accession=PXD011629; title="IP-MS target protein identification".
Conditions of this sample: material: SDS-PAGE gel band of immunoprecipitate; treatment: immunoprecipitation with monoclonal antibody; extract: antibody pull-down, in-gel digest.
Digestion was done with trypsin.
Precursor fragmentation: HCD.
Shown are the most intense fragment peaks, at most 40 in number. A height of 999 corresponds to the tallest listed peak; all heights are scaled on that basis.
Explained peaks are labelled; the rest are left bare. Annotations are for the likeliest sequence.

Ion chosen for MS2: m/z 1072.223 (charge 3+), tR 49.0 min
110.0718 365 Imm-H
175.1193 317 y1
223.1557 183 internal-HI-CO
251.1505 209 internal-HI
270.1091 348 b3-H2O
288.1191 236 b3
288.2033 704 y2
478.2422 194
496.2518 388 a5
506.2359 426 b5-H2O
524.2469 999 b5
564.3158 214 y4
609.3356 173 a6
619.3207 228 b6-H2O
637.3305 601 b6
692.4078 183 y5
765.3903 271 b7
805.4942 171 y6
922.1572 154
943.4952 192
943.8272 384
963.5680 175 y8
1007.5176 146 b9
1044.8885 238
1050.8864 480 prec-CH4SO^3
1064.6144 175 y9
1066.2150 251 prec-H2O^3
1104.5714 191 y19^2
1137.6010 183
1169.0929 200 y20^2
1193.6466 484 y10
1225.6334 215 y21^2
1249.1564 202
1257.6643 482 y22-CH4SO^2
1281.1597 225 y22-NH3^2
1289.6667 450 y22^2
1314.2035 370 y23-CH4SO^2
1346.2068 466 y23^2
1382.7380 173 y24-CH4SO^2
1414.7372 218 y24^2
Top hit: EASVHIQLEGRPSILEM(ox)DETSALKFEIR
Match probability: 99%
Alternative assignments: none
PTMs: oxidation on M17 | Chemical formula: C139H228N38O47S | Calculated mass: 3213.6340 Da | Intensity explained: 87% | Bonds covered: 15 of 27 | From protein: Integrin alpha-4 (ITGA4, P13612) | Location: 912-939 | Organism: Homo sapiens